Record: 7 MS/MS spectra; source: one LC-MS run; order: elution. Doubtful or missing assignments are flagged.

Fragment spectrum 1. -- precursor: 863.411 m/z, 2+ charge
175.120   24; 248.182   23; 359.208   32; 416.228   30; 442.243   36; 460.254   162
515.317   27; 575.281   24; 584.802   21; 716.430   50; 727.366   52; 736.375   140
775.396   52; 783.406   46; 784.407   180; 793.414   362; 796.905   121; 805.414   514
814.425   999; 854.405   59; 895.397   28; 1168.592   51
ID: [TMT6plex]-ERPS[Phospho]SREDTPSR [45%]; or [TMT6plex]-ERPSS[Phospho]REDTPSR [45%]
Same sequence; the site is what is uncertain.
Source protein: Tight junction protein 2 (TJP2, Q9UDY2) | Position in protein: 437-448
Interpreted peaks, taking the likeliest candidate:
175.120   24 <y_1>; 248.182   23 <?>; 359.208   32 <?>; 416.228   30 <?>; 442.243   36 <y_4-H2O>; 460.254   162 <y_4>
515.317   27 <b_2>; 575.281   24 <y_5>; 584.802   21 <b_8-H3PO4 2+>; 716.430   50 <?>; 727.366   52 <b_11-H3PO4 2+>; 736.375   140 <?>
775.396   52 <?>; 783.406   46 <?>; 784.407   180 <?>; 793.414   362 <?>; 796.905   121 <?>; 805.414   514 <?>
814.425   999 <precursor-H3PO4 2+>; 854.405   59 <precursor-H2O 2+>; 895.397   28 <?>; 1168.592   51 <b_8-H3PO4>

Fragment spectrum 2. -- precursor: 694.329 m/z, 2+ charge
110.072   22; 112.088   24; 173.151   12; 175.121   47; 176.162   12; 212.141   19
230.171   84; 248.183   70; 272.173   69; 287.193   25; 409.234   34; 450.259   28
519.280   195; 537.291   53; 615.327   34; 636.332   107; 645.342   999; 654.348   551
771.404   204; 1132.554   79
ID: [TMT6plex]-GYS[Phospho]PHQHPR [99%]
Calculated monoisotopic mass: 1386.6397 Da | Source protein: Protein Shroom2 (SHROOM2, Q13796) | Position in protein: 777-785 | Order taken from the database: P4-H5
Interpreted peaks:
110.072   22 <immonium H>; 112.088   24 <immonium R-NH3>; 173.151   12 <?>; 175.121   47 <y_1>; 176.162   12 <?>; 212.141   19 <?>
230.171   84 <intact tag>; 248.183   70 <?>; 272.173   69 <y_2>; 287.193   25 <b_1>; 409.234   34 <y_3>; 450.259   28 <b_2>
519.280   195 <b_3-H3PO4>; 537.291   53 <y_4>; 615.327   34 <?>; 636.332   107 <?>; 645.342   999 <precursor-H3PO4 2+>; 654.348   551 <?>
771.404   204 <y_6>; 1132.554   79 <?>

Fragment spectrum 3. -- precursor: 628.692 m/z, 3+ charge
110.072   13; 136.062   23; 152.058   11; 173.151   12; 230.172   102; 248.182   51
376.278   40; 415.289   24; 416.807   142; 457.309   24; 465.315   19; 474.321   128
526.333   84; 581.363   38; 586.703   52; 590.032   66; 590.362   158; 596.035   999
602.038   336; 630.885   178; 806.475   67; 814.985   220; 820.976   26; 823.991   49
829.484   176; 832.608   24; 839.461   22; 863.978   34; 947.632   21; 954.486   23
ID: [TMT6plex]-ARS[Phospho]PTDDK[TMT6plex]VK[TMT6plex] [98%]
Calculated monoisotopic mass: 1883.0486 Da | Source protein: Serine/threonine-protein kinase PRP4 homolog (PRP4K, Q13523) | Position in protein: 255-264 | Order taken from the database: A1-R2, P4-D6, K8-V9
Interpreted peaks:
110.072   13 <?>; 136.062   23 <?>; 152.058   11 <?>; 173.151   12 <?>; 230.172   102 <intact tag>; 248.182   51 <?>
376.278   40 <y_1>; 415.289   24 <?>; 416.807   142 <y_3 2+>; 457.309   24 <b_2>; 465.315   19 <y_4-H2O 2+>; 474.321   128 <y_4 2+>
526.333   84 <b_3-H3PO4>; 581.363   38 <?>; 586.703   52 <?>; 590.032   66 <?>; 590.362   158 <?>; 596.035   999 <precursor-H3PO4 3+>
602.038   336 <?>; 630.885   178 <y_7 2+>; 806.475   67 <?>; 814.985   220 <?>; 820.976   26 <?>; 823.991   49 <?>
829.484   176 <?>; 832.608   24 <y_3>; 839.461   22 <b_6-H3PO4>; 863.978   34 <?>; 947.632   21 <y_4>; 954.486   23 <b_7-H3PO4>

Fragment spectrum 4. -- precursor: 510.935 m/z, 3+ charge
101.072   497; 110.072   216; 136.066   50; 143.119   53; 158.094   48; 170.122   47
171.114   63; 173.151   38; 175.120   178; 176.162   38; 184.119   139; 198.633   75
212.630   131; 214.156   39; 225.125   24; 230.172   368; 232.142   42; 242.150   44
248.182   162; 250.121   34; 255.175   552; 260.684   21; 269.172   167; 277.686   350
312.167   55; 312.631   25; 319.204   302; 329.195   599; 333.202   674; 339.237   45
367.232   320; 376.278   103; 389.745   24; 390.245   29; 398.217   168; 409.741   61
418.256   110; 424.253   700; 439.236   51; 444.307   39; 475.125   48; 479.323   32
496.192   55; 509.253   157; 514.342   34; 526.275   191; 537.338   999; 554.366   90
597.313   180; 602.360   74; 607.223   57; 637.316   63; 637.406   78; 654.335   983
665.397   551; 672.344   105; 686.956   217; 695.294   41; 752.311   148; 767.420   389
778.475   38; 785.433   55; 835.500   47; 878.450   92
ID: [TMT6plex]-HGLQLGAQS[Phospho]PGR picked at isotope +1 [90%]
Calculated monoisotopic mass: 1528.7714 Da | Order taken from the database: none
Interpreted peaks:
101.072   497 <immonium Q>; 110.072   216 <immonium H>; 136.066   50 <?>; 143.119   53 <internal-GL-CO>; 158.094   48 <y_1-NH3>; 170.122   47 <?>
171.114   63 <internal-GL>; 173.151   38 <?>; 175.120   178 <y_1>; 176.162   38 <?>; 184.119   139 <b_1 2+>; 198.633   75 <?>
212.630   131 <b_2 2+>; 214.156   39 <internal-LQ-CO>; 225.125   24 <?>; 230.172   368 <intact tag>; 232.142   42 <y_2>; 242.150   44 <internal-LQ>
248.182   162 <?>; 250.121   34 <?>; 255.175   552 <?>; 260.684   21 <?>; 269.172   167 <b_3 2+>; 277.686   350 <?>
312.167   55 <y_3-NH3>; 312.631   25 <y_5 2+>; 319.204   302 <?>; 329.195   599 <y_3>; 333.202   674 <b_4 2+>; 339.237   45 <a_1>
367.232   320 <b_1>; 376.278   103 <?>; 389.745   24 <b_5 2+>; 390.245   29 <b_5 2+ isotope>; 398.217   168 <y_4-H3PO4>; 409.741   61 <b_6-NH3 2+>
418.256   110 <b_6 2+>; 424.253   700 <b_2>; 439.236   51 <?>; 444.307   39 <?>; 475.125   48 <?>; 479.323   32 <?>
496.192   55 <y_4>; 509.253   157 <?>; 514.342   34 <?>; 526.275   191 <y_5-H3PO4>; 537.338   999 <b_3>; 554.366   90 <?>
597.313   180 <y_6-H3PO4>; 602.360   74 <?>; 607.223   57 <y_5-NH3>; 637.316   63 <?>; 637.406   78 <a_4>; 654.335   983 <y_7-H3PO4>
665.397   551 <b_4>; 672.344   105 <?>; 686.956   217 <?>; 695.294   41 <y_6>; 752.311   148 <y_7>; 767.420   389 <y_8-H3PO4>
778.475   38 <b_5>; 785.433   55 <?>; 835.500   47 <b_6>; 878.450   92 <?>

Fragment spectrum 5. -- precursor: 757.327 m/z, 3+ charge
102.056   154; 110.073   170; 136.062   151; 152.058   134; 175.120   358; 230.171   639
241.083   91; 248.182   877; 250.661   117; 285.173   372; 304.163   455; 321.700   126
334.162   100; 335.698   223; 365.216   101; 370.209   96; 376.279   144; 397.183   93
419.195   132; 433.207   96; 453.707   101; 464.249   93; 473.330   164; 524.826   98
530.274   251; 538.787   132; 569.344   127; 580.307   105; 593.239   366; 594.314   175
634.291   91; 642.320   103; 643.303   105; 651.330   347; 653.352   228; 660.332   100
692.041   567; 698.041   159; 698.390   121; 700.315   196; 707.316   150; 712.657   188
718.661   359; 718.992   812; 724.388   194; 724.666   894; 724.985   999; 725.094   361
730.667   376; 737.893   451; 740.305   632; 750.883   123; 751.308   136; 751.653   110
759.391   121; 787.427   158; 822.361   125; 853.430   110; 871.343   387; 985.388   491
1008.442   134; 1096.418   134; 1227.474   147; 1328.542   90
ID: [TMT6plex]-RNS[Phospho]TSSTNQNMFC[Carbamidomethyl]EER [98%]
Calculated monoisotopic mass: 2268.9456 Da | Source protein: GATOR1 complex protein DEPDC5 (DEPDC5, O75140) | Position in protein: 1528-1543 | Order taken from the database: R1-N2, T4-S6, N8-Q9
Interpreted peaks:
102.056   154 <immonium E>; 110.073   170 <?>; 136.062   151 <?>; 152.058   134 <?>; 175.120   358 <y_1>; 230.171   639 <intact tag>
241.083   91 <?>; 248.182   877 <?>; 250.661   117 <b_2 2+>; 285.173   372 <b_3-H3PO4 2+>; 304.163   455 <y_2>; 321.700   126 <?>
334.162   100 <b_3 2+>; 335.698   223 <b_4-H3PO4 2+>; 365.216   101 <?>; 370.209   96 <?>; 376.279   144 <?>; 397.183   93 <?>
419.195   132 <b_5-H2O 2+>; 433.207   96 <y_3>; 453.707   101 <?>; 464.249   93 <?>; 473.330   164 <?>; 524.826   98 <?>
530.274   251 <b_8-H3PO4 2+>; 538.787   132 <?>; 569.344   127 <b_3-H3PO4>; 580.307   105 <?>; 593.239   366 <y_4>; 594.314   175 <b_9-H3PO4 2+>
634.291   91 <b_9-H2O 2+>; 642.320   103 <?>; 643.303   105 <b_9 2+>; 651.330   347 <b_10-H3PO4 2+>; 653.352   228 <?>; 660.332   100 <?>
692.041   567 <?>; 698.041   159 <?>; 698.390   121 <?>; 700.315   196 <b_10 2+>; 707.316   150 <?>; 712.657   188 <?>
718.661   359 <?>; 718.992   812 <?>; 724.388   194 <?>; 724.666   894 <precursor-H3PO4 3+>; 724.985   999 <?>; 725.094   361 <?>
730.667   376 <?>; 737.893   451 <?>; 740.305   632 <y_5>; 750.883   123 <?>; 751.308   136 <precursor-H2O 3+>; 751.653   110 <precursor-NH3 3+>
759.391   121 <?>; 787.427   158 <?>; 822.361   125 <?>; 853.430   110 <?>; 871.343   387 <y_6>; 985.388   491 <y_7>
1008.442   134 <?>; 1096.418   134 <y_8-NH3>; 1227.474   147 <y_9>; 1328.542   90 <y_10>

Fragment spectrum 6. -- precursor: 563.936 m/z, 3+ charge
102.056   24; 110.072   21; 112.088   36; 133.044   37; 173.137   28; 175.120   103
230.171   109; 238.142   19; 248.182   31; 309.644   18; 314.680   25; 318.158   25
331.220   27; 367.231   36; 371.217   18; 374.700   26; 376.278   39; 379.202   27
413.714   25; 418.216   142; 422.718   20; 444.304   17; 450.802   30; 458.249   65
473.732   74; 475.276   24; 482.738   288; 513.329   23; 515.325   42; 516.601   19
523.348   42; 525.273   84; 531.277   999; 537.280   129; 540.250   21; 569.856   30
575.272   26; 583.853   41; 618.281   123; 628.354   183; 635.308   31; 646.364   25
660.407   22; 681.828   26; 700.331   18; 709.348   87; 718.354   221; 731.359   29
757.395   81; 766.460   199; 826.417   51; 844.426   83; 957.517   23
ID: [TMT6plex]-TLS[Phospho]DESLC[Carbamidomethyl]SGRR [90%]; or [TMT6plex]-T[Phospho]LSDESLC[Carbamidomethyl]SGRR [5%]
Same sequence; the site is what is uncertain.
Calculated monoisotopic mass: 1688.7756 Da | Source protein: Signal-induced proliferation-associated 1-like protein 3 (SIPA1L3, O60292) | Position in protein: 1542-1553 | Order taken from the database: S9-R11
Interpreted peaks, taking the likeliest candidate:
102.056   24 <immonium E>; 110.072   21 <?>; 112.088   36 <immonium R-NH3>; 133.044   37 <immonium C(cam)>; 173.137   28 <?>; 175.120   103 <y_1>
230.171   109 <intact tag>; 238.142   19 <y_4 2+>; 248.182   31 <?>; 309.644   18 <y_5-NH3 2+>; 314.680   25 <?>; 318.158   25 <y_5 2+>
331.220   27 <b_1>; 367.231   36 <?>; 371.217   18 <y_3-NH3>; 374.700   26 <y_6 2+>; 376.278   39 <?>; 379.202   27 <?>
413.714   25 <?>; 418.216   142 <y_7 2+>; 422.718   20 <?>; 444.304   17 <b_2>; 450.802   30 <?>; 458.249   65 <y_4-NH3>
473.732   74 <y_8-H2O 2+>; 475.276   24 <y_4>; 482.738   288 <y_8 2+>; 513.329   23 <b_3-H3PO4>; 515.325   42 <?>; 516.601   19 <?>
523.348   42 <?>; 525.273   84 <?>; 531.277   999 <precursor-H3PO4 3+>; 537.280   129 <?>; 540.250   21 <y_9 2+>; 569.856   30 <?>
575.272   26 <?>; 583.853   41 <?>; 618.281   123 <y_5-NH3>; 628.354   183 <b_4-H3PO4>; 635.308   31 <y_5>; 646.364   25 <?>
660.407   22 <?>; 681.828   26 <?>; 700.331   18 <?>; 709.348   87 <b_11-H3PO4 2+>; 718.354   221 <?>; 731.359   29 <y_6-NH3>
757.395   81 <b_5-H3PO4>; 766.460   199 <?>; 826.417   51 <?>; 844.426   83 <b_6-H3PO4>; 957.517   23 <b_7-H3PO4>

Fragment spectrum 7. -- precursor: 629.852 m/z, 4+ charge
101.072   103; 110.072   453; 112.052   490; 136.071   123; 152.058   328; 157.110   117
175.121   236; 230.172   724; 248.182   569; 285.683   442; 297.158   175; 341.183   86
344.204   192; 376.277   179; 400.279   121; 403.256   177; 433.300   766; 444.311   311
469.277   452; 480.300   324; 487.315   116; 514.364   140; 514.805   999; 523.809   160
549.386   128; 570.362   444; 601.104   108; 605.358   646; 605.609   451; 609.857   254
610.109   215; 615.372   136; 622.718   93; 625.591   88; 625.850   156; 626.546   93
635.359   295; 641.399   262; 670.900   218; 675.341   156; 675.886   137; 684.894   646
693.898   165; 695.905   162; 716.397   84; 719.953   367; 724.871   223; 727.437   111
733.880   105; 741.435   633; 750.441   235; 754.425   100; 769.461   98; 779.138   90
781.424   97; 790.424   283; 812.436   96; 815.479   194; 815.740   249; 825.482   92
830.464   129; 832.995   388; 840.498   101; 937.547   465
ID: [TMT6plex]-MSK[TMT6plex]PGS[Phospho]PGSVIPAQAHGK[TMT6plex] [95%]
Calculated monoisotopic mass: 2515.3591 Da | Source protein: Inactive histone-lysine N-methyltransferase 2E (KMT2E, Q8IZD2) | Position in protein: 1354-1371 | Order taken from the database: M1-K3, P4-G5, P7-V10
Interpreted peaks:
101.072   103 <immonium Q>; 110.072   453 <immonium H>; 112.052   490 <?>; 136.071   123 <?>; 152.058   328 <?>; 157.110   117 <?>
175.121   236 <?>; 230.172   724 <intact tag>; 248.182   569 <?>; 285.683   442 <y_3 2+>; 297.158   175 <internal-PAQ>; 341.183   86 <internal-PGSV>
344.204   192 <?>; 376.277   179 <y_1>; 400.279   121 <?>; 403.256   177 <b_3 2+>; 433.300   766 <y_2>; 444.311   311 <?>
469.277   452 <y_7 2+>; 480.300   324 <b_5 2+>; 487.315   116 <?>; 514.364   140 <?>; 514.805   999 <b_6-H3PO4 2+>; 523.809   160 <?>
549.386   128 <?>; 570.362   444 <y_3>; 601.104   108 <?>; 605.358   646 <precursor-H3PO4 4+>; 605.609   451 <precursor-H3PO4 4+ isotope>; 609.857   254 <y_10-H2O 2+>
610.109   215 <?>; 615.372   136 <?>; 622.718   93 <?>; 625.591   88 <precursor-NH3 4+>; 625.850   156 <?>; 626.546   93 <?>
635.359   295 <b_9-H3PO4 2+>; 641.399   262 <y_4>; 670.900   218 <?>; 675.341   156 <b_9-H2O 2+>; 675.886   137 <?>; 684.894   646 <b_10-H3PO4 2+>
693.898   165 <?>; 695.905   162 <y_12 2+>; 716.397   84 <?>; 719.953   367 <?>; 724.871   223 <b_10-H2O 2+>; 727.437   111 <?>
733.880   105 <b_10 2+>; 741.435   633 <b_11-H3PO4 2+>; 750.441   235 <?>; 754.425   100 <?>; 769.461   98 <y_5>; 779.138   90 <?>
781.424   97 <b_11-H2O 2+>; 790.424   283 <b_11 2+>; 812.436   96 <?>; 815.479   194 <?>; 815.740   249 <?>; 825.482   92 <b_13-H3PO4 2+>
830.464   129 <?>; 832.995   388 <?>; 840.498   101 <y_6>; 937.547   465 <y_7>

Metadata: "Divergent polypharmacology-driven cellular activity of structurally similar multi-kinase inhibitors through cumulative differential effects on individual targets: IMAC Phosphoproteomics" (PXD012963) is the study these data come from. Sample species: Homo sapiens. The study compares two structurally related multi-kinase inhibitors, foretinib and cabozantinib, in lung cancer cells to explain their different anticancer activity. This dataset holds IMAC phosphoproteomics of H1155 cells treated with either drug or DMSO in duplicate, with all six samples combined in one TMT 6-plex pool and split into fractions. The sample: strain: NCI-H1155; material: cells; health: lung cancer cell line; dose: 1 µM; time: 3 h; extract: IMAC phosphopeptide enrichment; tmt channels: DMSO vehicle, foretinib, cabozantinib (duplicates each). Digestion: trypsin. Recorded on Q Exactive.